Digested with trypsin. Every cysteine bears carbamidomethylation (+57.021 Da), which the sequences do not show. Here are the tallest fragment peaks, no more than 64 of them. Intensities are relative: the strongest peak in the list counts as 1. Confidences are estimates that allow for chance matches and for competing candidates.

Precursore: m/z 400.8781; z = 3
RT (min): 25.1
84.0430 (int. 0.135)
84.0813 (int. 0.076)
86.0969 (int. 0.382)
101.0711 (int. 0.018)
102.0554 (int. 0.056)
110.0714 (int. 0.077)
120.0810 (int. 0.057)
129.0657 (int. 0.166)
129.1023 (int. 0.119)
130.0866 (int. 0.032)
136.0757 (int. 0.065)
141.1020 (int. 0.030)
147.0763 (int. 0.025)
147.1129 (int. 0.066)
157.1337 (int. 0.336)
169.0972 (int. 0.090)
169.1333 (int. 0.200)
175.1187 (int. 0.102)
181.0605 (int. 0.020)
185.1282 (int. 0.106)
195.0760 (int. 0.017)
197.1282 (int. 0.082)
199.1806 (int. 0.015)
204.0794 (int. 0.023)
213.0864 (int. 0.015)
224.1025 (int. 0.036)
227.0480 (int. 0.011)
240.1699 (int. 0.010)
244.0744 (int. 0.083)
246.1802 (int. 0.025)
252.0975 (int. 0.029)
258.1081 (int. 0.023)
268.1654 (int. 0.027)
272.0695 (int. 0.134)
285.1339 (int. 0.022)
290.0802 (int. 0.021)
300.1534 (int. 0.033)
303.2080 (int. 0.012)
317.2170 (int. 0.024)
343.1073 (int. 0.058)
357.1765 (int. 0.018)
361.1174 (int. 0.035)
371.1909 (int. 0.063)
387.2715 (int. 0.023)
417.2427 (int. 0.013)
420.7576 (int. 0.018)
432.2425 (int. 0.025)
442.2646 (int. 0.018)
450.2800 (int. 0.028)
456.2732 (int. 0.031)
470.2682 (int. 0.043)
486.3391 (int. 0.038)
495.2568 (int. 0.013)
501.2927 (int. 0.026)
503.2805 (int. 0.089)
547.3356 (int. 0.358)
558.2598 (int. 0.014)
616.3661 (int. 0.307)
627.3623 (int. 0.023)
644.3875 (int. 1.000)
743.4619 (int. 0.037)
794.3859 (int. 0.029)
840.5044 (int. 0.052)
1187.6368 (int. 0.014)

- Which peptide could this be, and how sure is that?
  #1 ECAPVPPFKR - 99%

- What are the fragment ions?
  644.3875 y5 | 547.3356 y4 | 84.0430 E-H2O immonium | 272.0695 b2-H2O | 175.1187 y1 | 84.0813 K-NH3 immonium | 343.1073 b3-H2O | 120.0810 F immonium | 102.0554 a1 | 840.5044 y7 | 743.4619 y6 | 361.1174 b3 | 456.2732 y8++ | 450.2800 y3 | 268.1654 APV internal | 627.3623 y5-NH3 | 290.0802 b2 | 420.7576 y7++

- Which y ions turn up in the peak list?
  y1, y3, y4, y5, y6, y7 and y8.

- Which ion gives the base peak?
  The peak at m/z 644.3875 is assigned to y5, which represents the last 5 residues (PPFKR), charge 1+.

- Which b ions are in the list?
  b2 and b3.